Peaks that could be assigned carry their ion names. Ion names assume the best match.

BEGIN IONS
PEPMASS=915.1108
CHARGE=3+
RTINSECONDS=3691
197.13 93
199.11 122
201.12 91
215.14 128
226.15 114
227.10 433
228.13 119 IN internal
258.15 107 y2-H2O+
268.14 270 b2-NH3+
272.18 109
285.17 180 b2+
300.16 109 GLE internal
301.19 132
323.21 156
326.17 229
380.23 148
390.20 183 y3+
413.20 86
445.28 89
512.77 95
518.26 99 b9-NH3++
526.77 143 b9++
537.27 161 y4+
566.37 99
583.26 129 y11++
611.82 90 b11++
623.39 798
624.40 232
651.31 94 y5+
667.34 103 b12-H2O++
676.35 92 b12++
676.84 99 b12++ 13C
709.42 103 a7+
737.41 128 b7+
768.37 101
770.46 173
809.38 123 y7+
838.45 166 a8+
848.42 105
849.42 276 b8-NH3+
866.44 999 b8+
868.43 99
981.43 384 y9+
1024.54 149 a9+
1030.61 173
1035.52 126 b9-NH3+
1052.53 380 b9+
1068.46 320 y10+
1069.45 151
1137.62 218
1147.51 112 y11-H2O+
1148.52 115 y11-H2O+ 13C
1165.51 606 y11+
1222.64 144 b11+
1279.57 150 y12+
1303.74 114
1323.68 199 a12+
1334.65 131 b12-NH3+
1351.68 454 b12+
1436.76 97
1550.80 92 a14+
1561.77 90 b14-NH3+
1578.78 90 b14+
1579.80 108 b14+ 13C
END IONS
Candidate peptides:
- QRPGQGLEWIGEINPSN[Deamidated]GGTNFNEK (confidence 95%)
PTMs: deamidation on N17; Share of listed intensity explained: 63%; Bond coverage: 14 of 24; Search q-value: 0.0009; Measured neutral mass: 2742.311 Da; Residues the ladder does not order: Q1-R2, P3-L7, I10-G11, N17-G18, G19-T20, N23-K25

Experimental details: The peptides come from proteins digested with trypsin. The fragmentation method was HCD, and the measurements were made on Q Exactive.